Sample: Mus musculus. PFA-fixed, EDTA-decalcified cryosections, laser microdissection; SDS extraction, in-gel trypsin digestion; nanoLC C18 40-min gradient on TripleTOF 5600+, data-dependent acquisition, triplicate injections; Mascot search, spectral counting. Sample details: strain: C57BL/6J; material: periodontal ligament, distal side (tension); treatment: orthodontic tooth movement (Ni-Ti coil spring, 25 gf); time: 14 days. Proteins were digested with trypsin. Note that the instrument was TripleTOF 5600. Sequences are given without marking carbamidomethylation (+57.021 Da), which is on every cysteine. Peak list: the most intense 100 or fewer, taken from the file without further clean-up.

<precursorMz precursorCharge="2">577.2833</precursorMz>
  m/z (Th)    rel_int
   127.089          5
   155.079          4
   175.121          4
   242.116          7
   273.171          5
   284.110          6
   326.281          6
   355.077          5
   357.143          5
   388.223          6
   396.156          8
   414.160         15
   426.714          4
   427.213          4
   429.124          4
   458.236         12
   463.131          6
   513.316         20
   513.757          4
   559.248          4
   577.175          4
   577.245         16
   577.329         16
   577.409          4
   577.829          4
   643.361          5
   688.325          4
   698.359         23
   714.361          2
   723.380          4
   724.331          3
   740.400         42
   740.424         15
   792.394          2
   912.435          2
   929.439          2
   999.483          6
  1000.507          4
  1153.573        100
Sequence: GPSGDPGKPGER
Est. probability: 99%
PTMs: none; Calculated mass: 1152.5523 Da; Backbone bonds with an ion: 6 of 11; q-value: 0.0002; Protein match: Collagen alpha-2(I) chain (Col1a2, Q01149); Organism: Mus musculus; Measured neutral mass: 1152.552 Da
Peak annotations: 127.09 (a2) | 155.08 (b2) | 175.12 (y1) | 242.12 (b3) | 396.16 (b5-18) | 414.16 (b5) | 458.24 (y4) | 643.36 (y6) | 723.38 (y7-17) | 740.40 (y7) | 912.44 (y9) | 999.48 (y10)